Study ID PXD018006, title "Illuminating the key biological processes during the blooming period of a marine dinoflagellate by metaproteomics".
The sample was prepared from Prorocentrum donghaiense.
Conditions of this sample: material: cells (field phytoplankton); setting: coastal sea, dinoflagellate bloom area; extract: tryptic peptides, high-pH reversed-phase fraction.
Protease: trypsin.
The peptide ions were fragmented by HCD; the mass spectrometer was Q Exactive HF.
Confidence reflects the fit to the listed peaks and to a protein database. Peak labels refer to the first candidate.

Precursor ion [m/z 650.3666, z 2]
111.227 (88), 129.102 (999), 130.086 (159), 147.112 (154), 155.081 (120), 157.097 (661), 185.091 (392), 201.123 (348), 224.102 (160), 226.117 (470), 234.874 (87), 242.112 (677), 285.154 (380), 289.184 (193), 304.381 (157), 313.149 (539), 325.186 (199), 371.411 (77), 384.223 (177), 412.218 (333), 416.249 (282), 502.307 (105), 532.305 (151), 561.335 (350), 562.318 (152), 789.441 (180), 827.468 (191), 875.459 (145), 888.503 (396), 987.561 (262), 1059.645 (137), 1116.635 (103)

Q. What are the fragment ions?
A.
mz,ion
147.112,y1
289.184,y3
562.318,y6
789.441,y8
888.503,y9
185.091,b2
242.112,b3
313.149,b4
412.218,b5
129.102,y1-18
130.086,y1-17
201.123,y2-17
224.102,b3-18
157.097,a2
285.154,a4
384.223,a5
155.081,PG internal
226.117,PGA internal
325.186,PGAV internal

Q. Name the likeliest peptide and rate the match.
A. SPGAVVNISSVAAK
Confidence in the match: very strong, 99%